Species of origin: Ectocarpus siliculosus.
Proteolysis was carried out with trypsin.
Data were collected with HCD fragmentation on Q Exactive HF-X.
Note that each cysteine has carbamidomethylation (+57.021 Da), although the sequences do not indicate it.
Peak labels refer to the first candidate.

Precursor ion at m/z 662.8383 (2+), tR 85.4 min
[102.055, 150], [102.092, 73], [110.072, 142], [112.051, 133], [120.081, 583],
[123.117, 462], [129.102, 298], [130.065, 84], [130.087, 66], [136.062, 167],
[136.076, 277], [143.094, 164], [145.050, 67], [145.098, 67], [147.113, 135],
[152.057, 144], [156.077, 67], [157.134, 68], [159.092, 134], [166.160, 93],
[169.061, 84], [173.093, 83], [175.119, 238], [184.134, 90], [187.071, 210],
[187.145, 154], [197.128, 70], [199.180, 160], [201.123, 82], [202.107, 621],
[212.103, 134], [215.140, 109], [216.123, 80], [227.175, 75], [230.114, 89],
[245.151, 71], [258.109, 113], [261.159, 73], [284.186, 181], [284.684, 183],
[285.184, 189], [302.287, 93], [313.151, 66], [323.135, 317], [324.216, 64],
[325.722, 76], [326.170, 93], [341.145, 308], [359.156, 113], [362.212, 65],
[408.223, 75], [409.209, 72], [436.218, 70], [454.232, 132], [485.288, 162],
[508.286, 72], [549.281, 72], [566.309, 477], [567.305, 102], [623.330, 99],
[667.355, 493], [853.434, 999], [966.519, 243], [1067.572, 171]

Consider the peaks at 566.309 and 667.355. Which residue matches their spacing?
Gap 101.046: threonine (T), residue mass 101.048.

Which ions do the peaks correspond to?
ion	m/z
a1	102.055
F immonium	120.081
internal AT-28	145.098
W immonium	159.092
b2-18	169.061
internal AT	173.093
y1	175.119
b2	187.071
internal TL-28	187.145
internal TL-18	197.128
internal TL	215.140
a3	230.114
b3	258.109
b4-18	341.145
b4	359.156
b5-18	454.232
y4-17	549.281
y4	566.309
y5	667.355
y6	853.434
y7	966.519
y8	1067.572

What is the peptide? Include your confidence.
1. EGATLWTPFFR (confidence 0.99)

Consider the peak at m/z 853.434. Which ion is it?
m/z 853.434 corresponds to y6, i.e. the last 6 residues (WTPFFR), charge 1+.

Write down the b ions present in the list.
b2, b3 and b4.

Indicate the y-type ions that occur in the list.
y1, y4, y5, y6, y7 and y8.

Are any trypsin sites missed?
No, none.